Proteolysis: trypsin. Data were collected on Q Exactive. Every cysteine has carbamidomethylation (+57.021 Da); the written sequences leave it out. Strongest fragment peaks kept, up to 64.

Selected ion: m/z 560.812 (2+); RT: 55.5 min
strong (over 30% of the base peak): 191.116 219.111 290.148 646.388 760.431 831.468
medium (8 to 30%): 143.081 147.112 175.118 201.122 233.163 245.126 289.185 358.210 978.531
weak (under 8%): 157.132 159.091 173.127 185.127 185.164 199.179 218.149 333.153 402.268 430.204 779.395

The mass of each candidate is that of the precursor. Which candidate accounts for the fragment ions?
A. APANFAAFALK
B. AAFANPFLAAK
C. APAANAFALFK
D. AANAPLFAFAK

B.

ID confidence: 99%
Interpreted peaks:
m/z 143.081: b2
m/z 147.112: y1
m/z 157.132: int LA-CO
m/z 185.127: int LA
m/z 191.116: int AF-CO
m/z 201.122: y2-NH3
m/z 218.149: y2
m/z 219.111: int AF
m/z 245.126: int PF
m/z 289.185: y3
m/z 290.148: b3
m/z 333.153: int FAN
m/z 358.210: int PFL
m/z 402.268: y4
m/z 430.204: int FANP
m/z 646.388: y6
m/z 760.431: y7
m/z 831.468: y8
m/z 978.531: y9